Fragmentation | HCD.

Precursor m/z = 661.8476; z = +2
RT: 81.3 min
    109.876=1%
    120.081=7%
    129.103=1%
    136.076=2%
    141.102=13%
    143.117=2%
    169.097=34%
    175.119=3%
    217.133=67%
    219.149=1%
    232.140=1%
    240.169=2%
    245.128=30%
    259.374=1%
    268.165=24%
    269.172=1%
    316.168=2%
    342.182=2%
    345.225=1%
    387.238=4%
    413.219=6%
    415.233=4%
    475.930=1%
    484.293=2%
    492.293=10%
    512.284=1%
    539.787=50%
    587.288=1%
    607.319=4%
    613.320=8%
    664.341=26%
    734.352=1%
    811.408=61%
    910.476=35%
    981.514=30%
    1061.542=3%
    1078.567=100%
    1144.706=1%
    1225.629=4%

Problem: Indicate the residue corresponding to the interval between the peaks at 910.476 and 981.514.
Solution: Spacing 71.038 -> alanine (A), residue mass 71.037.

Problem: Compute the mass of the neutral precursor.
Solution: Taking the proton mass 1.00728 off the m/z and then multiplying by 2 gives 1321.681 Da.

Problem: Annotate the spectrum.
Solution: F immonium 120.081, int(PA-CO) 141.102, int(PA) 169.097, y_1 175.119, a_2 217.133, y_2 232.140, b_2 245.128, int(PAV) 268.165, int(FPA) 316.168, b_3 342.182, y_3 345.225, b_4 413.219, int(FPAV) 415.233, a_5 484.293, y_4 492.293, b_5 512.284, y_10++ 539.787, y_5 607.319, y_11++ 613.320, y_6 664.341, y_7 811.408, y_8 910.476, y_9 981.514, y_10-NH3 1061.542, y_10 1078.567, y_11 1225.629

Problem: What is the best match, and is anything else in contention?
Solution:
  PFPAVFGDFLGR, 99%

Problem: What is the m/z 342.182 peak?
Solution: The peak at m/z 342.182 comes from b_3, that is, the first 3 residues (PFP), charge 1+.

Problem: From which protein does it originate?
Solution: Filamin-C (FLNC, Q14315), residues 2217 to 2228.

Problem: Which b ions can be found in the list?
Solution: b2, b3, b4 and b5.

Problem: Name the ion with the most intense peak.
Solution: m/z 1078.567 is due to y_10, that is, the last 10 residues (PAVFGDFLGR), charge 1+.